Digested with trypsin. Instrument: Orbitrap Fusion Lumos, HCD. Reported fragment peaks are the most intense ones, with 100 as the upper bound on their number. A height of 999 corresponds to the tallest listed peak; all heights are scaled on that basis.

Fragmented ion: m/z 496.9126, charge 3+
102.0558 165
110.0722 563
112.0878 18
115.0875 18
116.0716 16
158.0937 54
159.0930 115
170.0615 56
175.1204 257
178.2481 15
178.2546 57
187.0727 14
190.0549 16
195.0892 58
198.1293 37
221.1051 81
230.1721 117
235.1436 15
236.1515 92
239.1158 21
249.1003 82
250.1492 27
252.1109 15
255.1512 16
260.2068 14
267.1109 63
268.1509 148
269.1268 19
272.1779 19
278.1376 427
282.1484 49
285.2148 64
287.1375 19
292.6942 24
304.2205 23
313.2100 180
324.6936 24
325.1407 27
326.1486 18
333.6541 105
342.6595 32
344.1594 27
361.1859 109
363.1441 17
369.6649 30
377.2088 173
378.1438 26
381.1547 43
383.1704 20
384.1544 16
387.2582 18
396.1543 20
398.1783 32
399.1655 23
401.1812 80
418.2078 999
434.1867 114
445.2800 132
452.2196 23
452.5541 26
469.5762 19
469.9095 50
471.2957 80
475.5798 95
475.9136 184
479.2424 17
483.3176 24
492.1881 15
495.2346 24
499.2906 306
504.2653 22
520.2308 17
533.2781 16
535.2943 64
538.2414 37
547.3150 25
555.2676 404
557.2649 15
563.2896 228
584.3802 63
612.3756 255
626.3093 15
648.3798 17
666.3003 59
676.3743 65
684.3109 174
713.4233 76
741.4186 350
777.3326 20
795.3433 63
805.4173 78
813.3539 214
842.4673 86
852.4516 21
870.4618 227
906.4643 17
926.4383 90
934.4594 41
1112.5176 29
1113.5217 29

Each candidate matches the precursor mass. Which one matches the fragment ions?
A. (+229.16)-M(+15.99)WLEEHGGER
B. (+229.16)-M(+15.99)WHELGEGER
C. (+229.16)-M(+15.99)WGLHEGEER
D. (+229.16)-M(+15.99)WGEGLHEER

(+229.16)-M(+15.99)WLEEHGGER (A).

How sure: 0.99
Peak annotations:
102.06 E immonium
110.07 H immonium
112.09 R-NH3 immonium
158.09 y1-NH3
159.09 W immonium
175.12 y1
187.07 GE internal
195.09 HG internal
230.17 tag ion
239.12 EH-CO internal
249.10 EH-H2O internal
252.11 HGG internal
267.11 EH internal
278.14 y5^2
287.14 y2-NH3
333.65 y6-H2O^2
342.66 y6^2
344.16 y3-NH3
361.19 y3
377.21 b1
378.14 EEH-H2O internal
381.15 EHGG internal
396.15 EEH internal
398.18 y7-H2O^2
401.18 y4-NH3
418.21 y4
475.58 parent-CH4SO^3
499.29 b2-CH4SO
535.29 a2
538.24 y5-NH3
555.27 y5
563.29 b2
612.38 b3-CH4SO
648.38 a3
666.30 y6-H2O
676.37 b3
684.31 y6
741.42 b4-CH4SO
795.34 y7-H2O
805.42 b4
813.35 y7
870.46 b5-CH4SO
906.46 a5
926.44 y8
934.46 b5
1112.52 y9
1113.52 y9 13C